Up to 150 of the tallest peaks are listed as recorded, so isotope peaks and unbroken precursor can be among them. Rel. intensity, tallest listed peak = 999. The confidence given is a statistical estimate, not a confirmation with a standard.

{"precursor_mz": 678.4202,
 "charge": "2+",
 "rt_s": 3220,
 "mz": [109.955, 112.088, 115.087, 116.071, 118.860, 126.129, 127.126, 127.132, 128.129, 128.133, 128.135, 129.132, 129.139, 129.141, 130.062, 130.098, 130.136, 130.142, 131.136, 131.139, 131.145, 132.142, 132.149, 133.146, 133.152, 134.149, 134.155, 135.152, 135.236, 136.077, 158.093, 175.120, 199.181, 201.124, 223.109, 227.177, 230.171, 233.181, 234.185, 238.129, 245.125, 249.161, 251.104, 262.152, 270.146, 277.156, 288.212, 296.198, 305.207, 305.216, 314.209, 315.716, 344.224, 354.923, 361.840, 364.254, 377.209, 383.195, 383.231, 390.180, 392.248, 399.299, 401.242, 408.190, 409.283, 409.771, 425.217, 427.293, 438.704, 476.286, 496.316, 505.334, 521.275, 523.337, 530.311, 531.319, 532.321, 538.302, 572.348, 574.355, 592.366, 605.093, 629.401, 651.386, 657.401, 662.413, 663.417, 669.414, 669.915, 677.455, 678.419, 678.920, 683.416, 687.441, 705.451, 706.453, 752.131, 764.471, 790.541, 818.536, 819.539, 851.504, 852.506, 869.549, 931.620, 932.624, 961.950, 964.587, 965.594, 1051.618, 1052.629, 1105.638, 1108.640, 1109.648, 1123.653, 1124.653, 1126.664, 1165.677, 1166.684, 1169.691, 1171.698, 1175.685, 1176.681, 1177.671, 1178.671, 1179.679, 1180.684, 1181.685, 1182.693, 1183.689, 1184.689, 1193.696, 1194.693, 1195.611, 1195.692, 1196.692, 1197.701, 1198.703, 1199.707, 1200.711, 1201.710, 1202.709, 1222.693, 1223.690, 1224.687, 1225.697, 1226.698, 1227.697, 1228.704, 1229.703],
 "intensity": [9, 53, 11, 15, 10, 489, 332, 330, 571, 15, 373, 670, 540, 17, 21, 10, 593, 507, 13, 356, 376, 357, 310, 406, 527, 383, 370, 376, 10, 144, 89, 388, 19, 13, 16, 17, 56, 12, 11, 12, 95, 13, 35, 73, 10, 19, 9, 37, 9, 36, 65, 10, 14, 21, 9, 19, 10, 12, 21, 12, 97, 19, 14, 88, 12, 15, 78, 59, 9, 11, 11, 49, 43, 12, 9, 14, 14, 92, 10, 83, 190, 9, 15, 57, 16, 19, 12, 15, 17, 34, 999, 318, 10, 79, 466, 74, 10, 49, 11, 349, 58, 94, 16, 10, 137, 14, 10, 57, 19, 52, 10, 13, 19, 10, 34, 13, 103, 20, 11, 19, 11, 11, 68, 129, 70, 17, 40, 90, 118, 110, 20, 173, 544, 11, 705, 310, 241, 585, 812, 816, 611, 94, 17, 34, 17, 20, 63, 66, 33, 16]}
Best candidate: [+304.2071]-SLSLILYSR (prob. 0.99)
Modifications: a TMTpro tag on the N-terminus; Mass error: +8.4 ppm; Bonds covered: 8 of 8; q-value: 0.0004; Stretches of unproven order: none
Peaks accounted for: 175.120 [y1] | 262.152 [y2] | 425.217 [y3] | 538.302 [y4] | 651.386 [y5] | 764.471 [y6] | 851.504 [y7] | 964.587 [y8] | 392.248 [b1] | 505.334 [b2] | 592.366 [b3] | 705.451 [b4] | 818.536 [b5] | 931.620 [b6] | 158.093 [y1-NH3] | 245.125 [y2-NH3] | 408.190 [y3-NH3] | 521.275 [y4-NH3] | 574.355 [b3-H2O] | 687.441 [b4-H2O] | 364.254 [a1] | 677.455 [a4] | 790.541 [a5] | 669.414 [precursor-H2O(2+)] | 678.419 [precursor(2+)] | 296.198 [internal LSL-H2O] | 314.209 [internal LSL] | 427.293 [internal LSLI] | 112.088 [immonium R-NH3] | 136.077 [immonium Y] | 305.216 [whole tag] | 126.129 [reporter ion] | 127.126 [reporter ion] | 127.132 [reporter ion] | 128.129 [reporter ion] | 128.133 [reporter ion] | 128.135 [reporter ion] | 129.132 [reporter ion] | 129.139 [reporter ion] | 129.141 [reporter ion] | 130.136 [reporter ion] | 130.142 [reporter ion] | 131.136 [reporter ion] | 131.139 [reporter ion] | 131.145 [reporter ion] | 132.142 [reporter ion] | 132.149 [reporter ion] | 133.146 [reporter ion] | 133.152 [reporter ion] | 134.149 [reporter ion] | 134.155 [reporter ion] | 135.152 [reporter ion] | 669.915 [precursor-H2O(2+) iso1] | 678.920 [precursor(2+) iso1] | 706.453 [b4 iso1] | 819.539 [b5 iso1] | 852.506 [y7 iso1] | 932.624 [b6 iso1] | 965.594 [y8 iso1]

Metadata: The sample derives from Mus musculus. The sample: run type: fraction series; material: white adipose tissue; fraction: basic pH reverse phase fraction 12. The proteins underwent trypsin digestion. MS2 spectra: HCD, acquired on Q Exactive HF.